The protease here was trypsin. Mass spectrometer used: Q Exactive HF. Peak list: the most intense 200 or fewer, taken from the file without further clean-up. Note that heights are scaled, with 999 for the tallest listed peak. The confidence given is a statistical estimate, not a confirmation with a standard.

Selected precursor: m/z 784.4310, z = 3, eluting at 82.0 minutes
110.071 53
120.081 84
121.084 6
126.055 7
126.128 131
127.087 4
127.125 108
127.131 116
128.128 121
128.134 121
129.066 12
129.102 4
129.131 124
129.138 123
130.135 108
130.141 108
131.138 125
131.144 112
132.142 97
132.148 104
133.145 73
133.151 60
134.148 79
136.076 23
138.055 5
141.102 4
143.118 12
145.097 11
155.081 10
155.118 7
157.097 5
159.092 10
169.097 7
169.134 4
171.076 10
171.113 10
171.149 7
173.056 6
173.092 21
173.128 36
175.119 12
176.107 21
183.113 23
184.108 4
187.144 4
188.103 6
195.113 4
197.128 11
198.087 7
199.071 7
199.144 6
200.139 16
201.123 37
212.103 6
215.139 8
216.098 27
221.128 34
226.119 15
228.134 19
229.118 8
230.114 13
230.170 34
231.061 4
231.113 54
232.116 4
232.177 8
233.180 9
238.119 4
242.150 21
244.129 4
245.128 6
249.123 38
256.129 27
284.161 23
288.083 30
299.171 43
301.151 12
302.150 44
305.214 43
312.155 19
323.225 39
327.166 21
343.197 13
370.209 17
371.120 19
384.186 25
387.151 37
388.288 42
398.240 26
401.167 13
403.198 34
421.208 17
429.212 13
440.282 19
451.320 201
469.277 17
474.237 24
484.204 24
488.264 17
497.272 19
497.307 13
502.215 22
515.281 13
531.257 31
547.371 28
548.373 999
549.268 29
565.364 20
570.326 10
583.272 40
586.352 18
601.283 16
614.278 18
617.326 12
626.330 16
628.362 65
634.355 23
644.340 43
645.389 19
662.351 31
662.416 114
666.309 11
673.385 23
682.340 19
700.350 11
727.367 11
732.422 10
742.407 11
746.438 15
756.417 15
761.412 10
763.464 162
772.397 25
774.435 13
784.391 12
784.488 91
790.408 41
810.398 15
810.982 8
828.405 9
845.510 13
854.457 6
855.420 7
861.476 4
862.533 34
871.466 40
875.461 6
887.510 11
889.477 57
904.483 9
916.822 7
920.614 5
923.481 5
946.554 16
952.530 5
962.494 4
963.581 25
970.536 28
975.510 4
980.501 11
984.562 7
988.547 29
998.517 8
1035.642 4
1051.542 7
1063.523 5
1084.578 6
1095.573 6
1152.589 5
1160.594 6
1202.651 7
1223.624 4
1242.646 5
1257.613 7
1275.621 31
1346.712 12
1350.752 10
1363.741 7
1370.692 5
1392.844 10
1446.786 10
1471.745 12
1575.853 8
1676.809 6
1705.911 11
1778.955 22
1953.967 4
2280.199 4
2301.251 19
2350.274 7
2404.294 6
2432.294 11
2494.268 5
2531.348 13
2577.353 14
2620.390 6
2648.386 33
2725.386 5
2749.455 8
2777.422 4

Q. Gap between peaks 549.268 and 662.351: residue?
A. Spacing 113.083 -> leucine or isoleucine (L/I), residue mass 113.084.

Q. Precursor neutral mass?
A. Evaluating 3 × (m/z − 1.00728) gives 2350.271 Da.

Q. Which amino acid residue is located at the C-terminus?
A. Lysine [K].

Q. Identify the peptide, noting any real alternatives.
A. FTATAGIQVVGDDLTVTNPK(+304.21)
Assignment confidence: confident, 99%

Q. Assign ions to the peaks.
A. 451.32 [y1] | 548.37 [y2] | 662.42 [y3] | 763.46 [y4] | 862.53 [y5] | 963.58 [y6] | 1363.74 [y10] | 249.12 [b2] | 421.21 [b4] | 549.27 [b6] | 662.35 [b7] | 790.41 [b8] | 889.48 [b9] | 988.55 [b10] | 1160.59 [b12] | 1275.62 [b13] | 645.39 [y3-NH3] | 746.44 [y4-NH3] | 845.51 [y5-NH3] | 946.55 [y6-NH3] | 1346.71 [y10-NH3] | 231.11 [b2-H2O] | 302.15 [b3-H2O] | 403.20 [b4-H2O] | 474.24 [b5-H2O] | 531.26 [b6-H2O] | 644.34 [b7-H2O] | 772.40 [b8-H2O] | 871.47 [b9-H2O] | 970.54 [b10-H2O] | 1257.61 [b13-H2O] | 1370.69 [b14-H2O] | 1471.75 [b15-H2O] | 221.13 [a2] | 634.36 [a7] | 129.07 [int. AG] | 129.10 [int. VG-CO] | 143.12 [int. GI-CO] | 145.10 [int. TA-CO] | 155.08 [int. TA-H2O] | 157.10 [int. VG] | 171.11 [int. GI] | 171.15 [int. VV-CO] | 173.06 [int. GD] | 173.09 [int. TA] | 173.13 [int. TV-CO] | 183.11 [int. TV-H2O] | 184.11 [int. NP-CO] | 187.14 [int. LT-CO] | 188.10 [int. TN-CO] | 197.13 [int. LT-H2O] | 198.09 [int. TN-H2O] | 199.14 [int. VV] | 200.14 [int. QV-CO] | 201.12 [int. TV] | 212.10 [int. NP] | 215.14 [int. LT] | 216.10 [int. TN] | 226.12 [int. ATA-H2O] | 228.13 [int. QV] | 229.12 [int. DL] | 230.11 [int. TAG] | 231.06 [int. DD] | 242.15 [int. IQ] | 244.13 [int. ATA] | 288.08 [int. GDD] | 299.17 [int. GIQ] | 301.15 [int. ATAG] | 343.20 [int. TAGI] | 370.21 [int. AGIQ] | 387.15 [int. VGDD] | 398.24 [int. GIQV] | 401.17 [int. GDDL] | 120.08 [imm. F] | 305.21 [intact tag] | 126.13 [reporter] | 127.13 [reporter] | 127.13 [reporter] | 128.13 [reporter] | 128.13 [reporter] | 129.13 [reporter] | 129.14 [reporter] | 130.14 [reporter] | 130.14 [reporter] | 131.14 [reporter] | 131.14 [reporter] | 132.14 [reporter] | 132.15 [reporter] | 133.15 [reporter] | 133.15 [reporter] | 134.15 [reporter] | 121.08 [imm. F M+1] | 232.12 [b2-H2O M+1]

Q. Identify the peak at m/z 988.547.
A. m/z 988.547 is assigned as b10, that is, the first 10 residues (FTATAGIQVV), charge 1+.